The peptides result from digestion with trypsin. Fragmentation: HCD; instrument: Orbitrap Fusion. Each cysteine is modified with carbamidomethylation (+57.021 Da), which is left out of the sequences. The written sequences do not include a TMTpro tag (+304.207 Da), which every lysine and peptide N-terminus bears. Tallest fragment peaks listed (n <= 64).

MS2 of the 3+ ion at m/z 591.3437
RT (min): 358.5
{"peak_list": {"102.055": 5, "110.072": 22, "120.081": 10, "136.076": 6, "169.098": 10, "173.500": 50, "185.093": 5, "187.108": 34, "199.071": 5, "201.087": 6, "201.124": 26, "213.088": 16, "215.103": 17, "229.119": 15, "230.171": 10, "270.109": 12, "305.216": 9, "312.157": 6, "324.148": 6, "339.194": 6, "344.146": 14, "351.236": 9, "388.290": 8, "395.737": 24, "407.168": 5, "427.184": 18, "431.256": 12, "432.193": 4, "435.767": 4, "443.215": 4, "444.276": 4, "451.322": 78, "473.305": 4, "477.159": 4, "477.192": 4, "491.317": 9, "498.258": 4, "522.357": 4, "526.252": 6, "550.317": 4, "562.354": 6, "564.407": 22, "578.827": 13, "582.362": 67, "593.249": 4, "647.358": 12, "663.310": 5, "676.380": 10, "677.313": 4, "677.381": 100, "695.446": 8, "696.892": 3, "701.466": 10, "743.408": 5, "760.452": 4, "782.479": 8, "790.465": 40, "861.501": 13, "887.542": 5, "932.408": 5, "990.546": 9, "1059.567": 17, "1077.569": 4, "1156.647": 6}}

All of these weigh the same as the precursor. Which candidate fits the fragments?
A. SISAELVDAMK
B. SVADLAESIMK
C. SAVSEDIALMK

Answer: B
Totals of matched b and y ions: 2 for A, 11 for B and 5 for C.

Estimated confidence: confident, 99%
Assigned peaks: [(451.322, "y1"), (582.362, "y2"), (695.446, "y3"), (782.479, "y4"), (491.317, "b2"), (562.354, "b3"), (677.381, "b4"), (790.465, "b5"), (861.501, "b6"), (990.546, "b7"), (1077.569, "b8"), (473.305, "b2-H2O"), (1059.567, "b8-H2O"), (201.087, "int AE"), (201.124, "int SI"), (229.119, "int DL"), (102.055, "imm(E)"), (305.216, "cleaved tag")]